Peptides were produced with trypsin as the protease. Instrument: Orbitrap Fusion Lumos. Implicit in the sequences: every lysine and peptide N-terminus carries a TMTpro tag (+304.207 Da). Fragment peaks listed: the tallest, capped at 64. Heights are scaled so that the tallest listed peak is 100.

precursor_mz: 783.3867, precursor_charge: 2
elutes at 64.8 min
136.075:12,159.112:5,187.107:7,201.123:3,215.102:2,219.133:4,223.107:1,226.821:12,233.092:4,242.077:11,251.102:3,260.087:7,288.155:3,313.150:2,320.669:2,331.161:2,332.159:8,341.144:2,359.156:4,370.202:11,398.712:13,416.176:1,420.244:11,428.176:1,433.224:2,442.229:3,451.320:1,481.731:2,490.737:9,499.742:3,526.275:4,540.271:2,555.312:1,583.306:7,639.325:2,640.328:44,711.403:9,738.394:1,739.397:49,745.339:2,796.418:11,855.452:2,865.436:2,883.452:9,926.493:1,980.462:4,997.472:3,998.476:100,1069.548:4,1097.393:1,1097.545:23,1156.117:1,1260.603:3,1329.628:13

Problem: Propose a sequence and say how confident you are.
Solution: DYGVGSDVYSVT
Certainty: 99%

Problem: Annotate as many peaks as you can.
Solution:
- immonium Y, 136.075
- int(SV-CO), 159.112
- int(SV), 187.107
- y2-H2O, 201.123
- int(DV), 215.102
- y2, 219.133
- int(YS-CO), 223.107
- int(YS-H2O), 233.092
- int(GSD-H2O), 242.077
- int(YS), 251.102
- int(GSD), 260.087
- y3-H2O, 288.155
- int(VGSD), 359.156
- b1, 420.244
- a2, 555.312
- b2, 583.306
- b3, 640.328
- a4, 711.403
- b4, 739.397
- b5, 796.418
- a6, 855.452
- b6-H2O, 865.436
- b6, 883.452
- b7-H2O, 980.462
- b7, 998.476
- a8, 1069.548
- b8, 1097.545
- b9, 1260.603
- b10-H2O, 1329.628